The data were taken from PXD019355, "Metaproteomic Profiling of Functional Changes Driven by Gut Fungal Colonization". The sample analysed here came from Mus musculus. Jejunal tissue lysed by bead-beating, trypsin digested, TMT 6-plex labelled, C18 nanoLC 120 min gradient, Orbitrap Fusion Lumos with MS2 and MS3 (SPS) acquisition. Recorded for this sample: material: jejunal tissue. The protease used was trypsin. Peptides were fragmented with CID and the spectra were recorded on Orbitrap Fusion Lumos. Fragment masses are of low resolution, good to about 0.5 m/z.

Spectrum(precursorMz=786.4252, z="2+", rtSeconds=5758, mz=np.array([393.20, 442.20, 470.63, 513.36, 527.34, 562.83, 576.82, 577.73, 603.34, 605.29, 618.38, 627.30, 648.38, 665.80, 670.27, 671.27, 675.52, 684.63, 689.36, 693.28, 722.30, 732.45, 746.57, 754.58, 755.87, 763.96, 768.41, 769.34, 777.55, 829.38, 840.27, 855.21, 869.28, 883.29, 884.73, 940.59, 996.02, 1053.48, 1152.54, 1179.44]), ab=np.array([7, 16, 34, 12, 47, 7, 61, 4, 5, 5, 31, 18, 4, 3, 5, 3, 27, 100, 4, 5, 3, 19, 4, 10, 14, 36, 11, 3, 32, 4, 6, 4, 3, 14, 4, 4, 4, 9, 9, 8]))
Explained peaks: y7 at 840.27, y10 at 1179.44, b1 at 393.20, b3 at 603.34, b4 at 732.45, b5 at 869.28, b8 at 1152.54, b8 2+ at 576.82, b9 2+ at 627.30, b10 2+ at 684.63, b10-H2O 2+ at 675.52, p-H2O 2+ at 777.55
Top hit: [TMT6plex]-YPIEHGIITNW - almost certain
PTMs: a TMT 6/10/11-plex tag on the N-terminus | Elemental formula: C72[13C]4H111N16[15N]O19 | Precursor error: +0.7 ppm | Matched intensity: 49% | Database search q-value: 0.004 | Observed mass: 1570.836 Da | Cleavage: one end was not made by the enzyme | Residues whose order the peaks leave open: P2-I3, G6-I8